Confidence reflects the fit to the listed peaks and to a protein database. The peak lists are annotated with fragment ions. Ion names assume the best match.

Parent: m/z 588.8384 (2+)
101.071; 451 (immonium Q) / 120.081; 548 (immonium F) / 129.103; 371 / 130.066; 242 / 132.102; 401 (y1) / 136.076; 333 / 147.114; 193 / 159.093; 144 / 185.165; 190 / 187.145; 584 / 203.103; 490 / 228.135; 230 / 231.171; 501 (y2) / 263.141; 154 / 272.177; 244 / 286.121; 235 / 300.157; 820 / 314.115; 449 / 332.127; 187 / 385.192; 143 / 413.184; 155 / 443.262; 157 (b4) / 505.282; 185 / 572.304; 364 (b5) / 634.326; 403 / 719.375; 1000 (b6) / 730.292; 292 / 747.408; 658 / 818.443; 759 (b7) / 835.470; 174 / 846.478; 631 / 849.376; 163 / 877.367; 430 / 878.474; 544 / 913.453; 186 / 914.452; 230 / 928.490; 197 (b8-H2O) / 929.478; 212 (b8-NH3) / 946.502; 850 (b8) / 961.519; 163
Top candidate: KTNVEFVQVL (secure)
Molecular formula: C54H89N13O16 | Measured neutral mass: 1175.662 Da

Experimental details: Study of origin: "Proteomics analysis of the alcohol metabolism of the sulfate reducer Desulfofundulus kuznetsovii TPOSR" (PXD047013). Source species: Desulfofundulus sp. TPOSR. The sample: strain: TPOSR (DSM 110707); genome: GCF_011393055.1; material: cells; treatment: lactate (20 mM) as electron donor; time: mid-exponential phase. Digestion: trypsin. Acquisition: HCD on Orbitrap Exploris 480.